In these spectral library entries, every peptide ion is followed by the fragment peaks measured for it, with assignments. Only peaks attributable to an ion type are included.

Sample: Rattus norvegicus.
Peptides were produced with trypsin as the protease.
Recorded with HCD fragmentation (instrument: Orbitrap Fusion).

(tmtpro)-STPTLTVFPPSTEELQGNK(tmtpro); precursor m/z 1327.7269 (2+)
(282.1448,6) "int(PPS)"
(305.2144,40) "tag ion"
(312.1917,5) "int(PTL)"
(364.2524,9) "a1"
(392.2465,75) "b1"
(413.2400,6) "int(TPTL)"
(451.3197,40) "y1"
(465.2990,20) "a2"
(475.2832,17) "b2-H2O"
(493.2939,100) "b2"
(512.2342,7) "int(PPSTE)"
(565.3627,16) "y2"
(622.3839,58) "y3"
(641.2768,10) "int(PPSTEE)"
(663.3992,11) "a4"
(673.3842,8) "b4-H2O"
(691.3940,42) "b4"
(733.4165,9) "y4-NH3"
(750.4426,28) "y4"
(752.4005,8) "y11++"
(752.9044,10) "y11++ isotope"
(776.4832,25) "a5"
(786.4666,6) "b5-H2O"
(804.4777,48) "b5"
(863.5257,12) "y5"
(887.5148,29) "b6-H2O"
(905.5253,44) "b6"
(976.5999,12) "a7"
(977.6027,13) "a7 isotope"
(986.5829,36) "b7-H2O"
(992.5684,6) "y6"
(1004.5939,36) "b7"
(1123.6674,9) "a8"
(1151.6617,22) "b8"
(1152.6667,28) "b8 isotope"
(1406.7446,13) "y10"
(1407.7427,14) "y10 isotope"
(1486.7767,11) "y11-NH3"
(1503.7958,42) "y11"
(1504.7971,45) "y11 isotope"
Confidence in the match: confident

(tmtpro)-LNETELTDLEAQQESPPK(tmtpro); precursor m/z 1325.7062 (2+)
(305.2145,13) "tag ion"
(390.3038,5) "a1"
(418.2985,17) "b1"
(451.3199,39) "y1"
(532.3421,10) "b2"
(548.3725,22) "y2"
(633.3921,6) "a3"
(645.4254,100) "y3"
(661.3836,12) "b3"
(732.4574,25) "y4"
(762.4307,8) "b4"
(863.4769,8) "a5"
(891.4734,20) "b5"
(989.5586,6) "y6"
(1004.5558,9) "b6"
(1105.6044,8) "b7"
(1220.6331,18) "b8"
(1333.7203,7) "b9"
(1462.7528,9) "b10"
(1533.7937,5) "b11"
Confidence in the match: confident

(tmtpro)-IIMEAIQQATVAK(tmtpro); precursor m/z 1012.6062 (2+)
(242.1500,4) "int(IQ)"
(245.1316,6) "int(IM)"
(257.1245,8) "int(QQ)"
(305.2145,35) "tag ion"
(332.1273,4) "int(MEA)"
(370.2088,3) "int(IQQ)"
(390.3038,39) "a1"
(418.2986,100) "b1"
(445.2111,4) "int(IMEA)"
(451.3199,67) "y1"
(503.3873,4) "a2"
(522.3569,55) "y2"
(531.3825,46) "b2"
(621.4254,18) "y3"
(662.4230,25) "b3"
(722.4723,20) "y4"
(763.4709,8) "a4"
(791.4655,32) "b4"
(793.5100,16) "y5"
(834.5075,4) "a5"
(862.5020,48) "b5"
(921.5678,10) "y6"
(947.5925,3) "a6"
(975.5862,26) "b6"
(976.5897,28) "b6 isotope"
(1004.1028,4) "precursor-NH3++"
(1031.6180,3) "y7-H2O"
(1032.6034,5) "y7-NH3"
(1049.6267,7) "y7"
(1103.6436,12) "b7"
(1104.6484,15) "b7 isotope"
(1162.7080,3) "y8"
(1231.7014,4) "b8"
Confidence in the match: confident

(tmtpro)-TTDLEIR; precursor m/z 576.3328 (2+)
(157.1084,2) "y1-H2O"
(158.0923,11) "y1-NH3"
(175.1189,55) "y1"
(215.1390,4) "int(LE-CO)"
(243.1338,6) "int(LE)"
(271.1763,16) "y2-NH3"
(288.2030,100) "y2"
(305.2143,6) "tag ion"
(330.1660,2) "int(TDL)"
(358.1608,2) "int(DLE)"
(406.2620,6) "b1"
(417.2455,4) "y3"
(459.2083,3) "int(TDLE)"
(507.3096,4) "b2"
(513.3030,3) "y4-NH3"
(530.3294,75) "y4"
(567.3273,2) "precursor-H2O++"
(622.3364,53) "b3"
(628.3299,3) "y5-NH3"
(645.3565,3) "y5"
(707.4263,2) "a4"
(735.4207,16) "b4"
(746.4039,4) "y6"
(836.4677,6) "a5"
(846.4514,1) "b5-H2O"
(864.4629,27) "b5"
Confidence in the match: confident